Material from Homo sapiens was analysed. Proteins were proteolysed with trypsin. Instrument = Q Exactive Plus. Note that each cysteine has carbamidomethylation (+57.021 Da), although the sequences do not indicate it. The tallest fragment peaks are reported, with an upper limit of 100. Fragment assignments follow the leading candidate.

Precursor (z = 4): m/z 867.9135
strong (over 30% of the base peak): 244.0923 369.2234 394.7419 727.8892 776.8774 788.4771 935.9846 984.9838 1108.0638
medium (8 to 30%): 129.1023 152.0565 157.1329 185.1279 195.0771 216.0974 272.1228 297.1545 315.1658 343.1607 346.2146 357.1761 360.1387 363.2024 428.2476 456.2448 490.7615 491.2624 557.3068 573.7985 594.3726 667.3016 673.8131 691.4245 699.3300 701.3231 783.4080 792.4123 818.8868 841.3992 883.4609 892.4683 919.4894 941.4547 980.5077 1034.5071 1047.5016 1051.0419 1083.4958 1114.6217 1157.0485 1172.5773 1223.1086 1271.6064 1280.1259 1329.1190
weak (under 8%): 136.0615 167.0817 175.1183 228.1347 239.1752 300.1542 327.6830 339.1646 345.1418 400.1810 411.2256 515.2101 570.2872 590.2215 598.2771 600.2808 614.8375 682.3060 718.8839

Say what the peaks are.
175.1183 y1
369.2234 y3
594.3726 y5
691.4245 y6
346.2146 y6++
788.4771 y7
394.7419 y7++
776.8774 y13++
841.3992 y14++
941.4547 y16++
1034.5071 y18++
1157.0485 y20++
1329.1190 y23++
185.1279 b2
300.1542 b3
357.1761 b4
456.2448 b5
570.2872 b6
699.3300 b7
614.8375 y11-H3PO4++
727.8892 y13-H3PO4++
792.4123 y14-H3PO4++
892.4683 y16-H3PO4++
935.9846 y17-H3PO4++
1051.0419 y19-H3PO4++
1108.0638 y20-H3PO4++
1172.5773 y21-H3PO4++
1223.1086 y22-H3PO4++
1280.1259 y23-H3PO4++
339.1646 b4-H2O
682.3060 b7-NH3
157.1329 a2
428.2476 a5
216.0974 int NT
228.1347 int IN
244.0923 int NE
272.1228 int DGV
343.1607 int VNE
345.1418 int NTE
400.1810 int GVNE

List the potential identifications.
IADGVNEINTENMVSSIEPEKQDS[+79.9663]PPPKPPR
Match probability: 99%

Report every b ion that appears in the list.
b2, b3, b4, b5, b6 and b7.

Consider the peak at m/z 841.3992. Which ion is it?
The ion y14++ gives the peak at m/z 841.3992; it corresponds to the last 14 residues (EPEKQDSPPPKPPR), charge 2+.